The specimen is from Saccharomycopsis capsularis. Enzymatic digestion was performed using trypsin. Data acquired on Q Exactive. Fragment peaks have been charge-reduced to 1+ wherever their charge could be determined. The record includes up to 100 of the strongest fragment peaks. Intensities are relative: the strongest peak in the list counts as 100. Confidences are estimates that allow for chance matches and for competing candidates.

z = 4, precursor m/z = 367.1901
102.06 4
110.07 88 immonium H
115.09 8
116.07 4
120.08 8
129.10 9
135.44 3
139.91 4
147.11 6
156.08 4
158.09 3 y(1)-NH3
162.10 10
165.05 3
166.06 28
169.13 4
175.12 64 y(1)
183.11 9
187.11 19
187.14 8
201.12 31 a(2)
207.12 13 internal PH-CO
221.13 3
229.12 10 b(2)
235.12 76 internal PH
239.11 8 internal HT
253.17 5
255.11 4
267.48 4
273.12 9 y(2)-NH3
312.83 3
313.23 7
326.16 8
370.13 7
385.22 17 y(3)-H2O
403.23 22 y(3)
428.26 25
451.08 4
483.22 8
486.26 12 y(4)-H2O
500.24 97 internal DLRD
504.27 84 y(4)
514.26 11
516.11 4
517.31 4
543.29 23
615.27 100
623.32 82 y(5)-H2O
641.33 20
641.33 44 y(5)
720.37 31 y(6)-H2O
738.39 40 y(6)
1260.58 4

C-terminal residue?
R, arginine.

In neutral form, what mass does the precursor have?
Subtract 1.00728 from the m/z and multiply the result by 4: 1464.731 Da.

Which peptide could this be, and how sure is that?
LDLRDDPHTLDR - very strong, 99%

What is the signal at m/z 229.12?
Assignment for m/z 229.12: b(2), i.e. the first 2 residues (LD), charge 1+.

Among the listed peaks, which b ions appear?
b2.